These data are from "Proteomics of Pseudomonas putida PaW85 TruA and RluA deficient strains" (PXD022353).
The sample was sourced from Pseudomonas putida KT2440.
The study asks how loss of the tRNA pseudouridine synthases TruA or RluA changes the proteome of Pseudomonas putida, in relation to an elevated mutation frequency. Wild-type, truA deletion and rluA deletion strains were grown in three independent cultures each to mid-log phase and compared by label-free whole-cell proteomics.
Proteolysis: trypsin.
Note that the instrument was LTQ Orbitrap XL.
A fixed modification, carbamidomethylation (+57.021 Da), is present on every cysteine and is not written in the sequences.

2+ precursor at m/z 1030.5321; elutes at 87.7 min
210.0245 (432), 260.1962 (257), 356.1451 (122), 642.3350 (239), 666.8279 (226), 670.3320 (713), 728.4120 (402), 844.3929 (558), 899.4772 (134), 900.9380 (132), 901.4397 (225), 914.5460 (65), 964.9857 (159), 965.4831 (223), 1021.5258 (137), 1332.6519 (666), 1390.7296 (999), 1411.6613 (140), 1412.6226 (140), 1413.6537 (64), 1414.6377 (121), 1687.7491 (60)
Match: VYAGAAHPHTAQQPQ[Deamidated]ELKI
Assignment confidence: 0.80
Could also be: none of these (confidence 0.20)
Precursor neutral mass: 2059.050 Da
Ion assignments:
m/z 260.1962: y2
m/z 728.4120: y6
m/z 1390.7296: y12
m/z 899.4772: y17^2
m/z 670.3320: b7
m/z 1332.6519: b13
m/z 666.8279: b13^2
m/z 1687.7491: b16
m/z 844.3929: b16^2
m/z 900.9380: b17^2
m/z 964.9857: b18^2
m/z 1411.6613: b14-H2O
m/z 642.3350: a7
m/z 1021.5258: precursor-H2O^2
m/z 356.1451: int(PQ[Deamidated]E)
m/z 901.4397: b17^2 isotope
m/z 965.4831: b18^2 isotope